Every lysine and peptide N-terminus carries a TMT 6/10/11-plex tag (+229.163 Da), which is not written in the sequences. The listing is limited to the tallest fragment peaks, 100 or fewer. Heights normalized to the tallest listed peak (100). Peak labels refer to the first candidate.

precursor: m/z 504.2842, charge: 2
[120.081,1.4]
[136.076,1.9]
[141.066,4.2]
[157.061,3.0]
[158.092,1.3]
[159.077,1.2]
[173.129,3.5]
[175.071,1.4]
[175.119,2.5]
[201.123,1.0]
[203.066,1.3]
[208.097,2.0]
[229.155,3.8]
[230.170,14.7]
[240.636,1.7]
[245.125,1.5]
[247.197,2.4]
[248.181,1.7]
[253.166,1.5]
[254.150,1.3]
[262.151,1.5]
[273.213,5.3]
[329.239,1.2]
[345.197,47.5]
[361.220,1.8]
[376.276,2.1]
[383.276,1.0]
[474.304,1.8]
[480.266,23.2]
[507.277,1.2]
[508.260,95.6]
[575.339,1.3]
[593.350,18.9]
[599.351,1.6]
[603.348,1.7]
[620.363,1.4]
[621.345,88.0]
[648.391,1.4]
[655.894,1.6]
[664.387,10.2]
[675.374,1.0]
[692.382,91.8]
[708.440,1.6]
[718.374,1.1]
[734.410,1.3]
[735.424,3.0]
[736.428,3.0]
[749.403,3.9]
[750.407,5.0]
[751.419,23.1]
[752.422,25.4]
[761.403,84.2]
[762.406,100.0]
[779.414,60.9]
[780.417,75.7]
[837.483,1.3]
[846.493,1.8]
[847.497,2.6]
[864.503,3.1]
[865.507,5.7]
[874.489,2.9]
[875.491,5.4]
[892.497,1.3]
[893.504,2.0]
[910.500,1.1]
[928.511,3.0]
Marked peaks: 229.155 = y2, 345.197 = b1, 508.260 = b2, 621.345 = b3, 692.382 = b4, 779.414 = b5, 892.497 = b6, 761.403 = b5-H2O, 874.489 = b6-H2O, 480.266 = a2, 593.350 = a3, 664.387 = a4, 751.419 = a5, 864.503 = a6, 141.066 = internal AS-H2O, 159.077 = internal AS, 173.129 = internal SI-CO, 201.123 = internal SI, 136.076 = immonium Y, 230.170 = intact tag
Hits:
  DYLASIP (high, 90%)
Molecular formula: C44[13C]4H75N8[15N]O14
Explained intensity: 67%
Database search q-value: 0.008
Precursor neutral mass: 1006.554 Da

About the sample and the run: The sample derives from Drosophila melanogaster. Conditions of this sample: run type: fraction series; strain: w1118; material: thorax (skeletal muscle), male; mixed conditions: age 1 week and 8 weeks; fraction: 15. The sample was digested using trypsin. MS2 spectra: HCD, acquired on Orbitrap Fusion.